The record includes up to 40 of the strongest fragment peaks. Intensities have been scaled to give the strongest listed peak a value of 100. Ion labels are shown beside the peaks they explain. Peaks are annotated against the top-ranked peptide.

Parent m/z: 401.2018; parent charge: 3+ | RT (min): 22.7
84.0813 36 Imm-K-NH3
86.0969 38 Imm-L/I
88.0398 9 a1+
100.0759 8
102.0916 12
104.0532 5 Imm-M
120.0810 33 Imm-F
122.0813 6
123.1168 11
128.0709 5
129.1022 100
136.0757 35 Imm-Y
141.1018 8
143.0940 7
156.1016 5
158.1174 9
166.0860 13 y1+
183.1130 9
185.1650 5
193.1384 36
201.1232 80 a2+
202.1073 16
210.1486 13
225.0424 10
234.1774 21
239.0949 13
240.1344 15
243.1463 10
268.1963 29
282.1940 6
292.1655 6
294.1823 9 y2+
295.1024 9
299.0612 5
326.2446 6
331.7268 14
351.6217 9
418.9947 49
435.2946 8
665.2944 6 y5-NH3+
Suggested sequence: DLYKQMEKF, 90%
Mods: none | Theoretical neutral mass: 1200.5849 Da | Intensity explained: 37% | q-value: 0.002 | Measured neutral mass: 1200.584 Da | Order taken from the database: D1-E7

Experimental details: The sample was obtained from Homo sapiens. Experimental condition: material: kidney tumour tissue; clinical group: renal cell carcinoma; extract: HLA class I immunopeptides (W6/32 immunoprecipitation); fraction: 3. There was no protease digestion in this experiment. These spectra were measured on Q Exactive HF.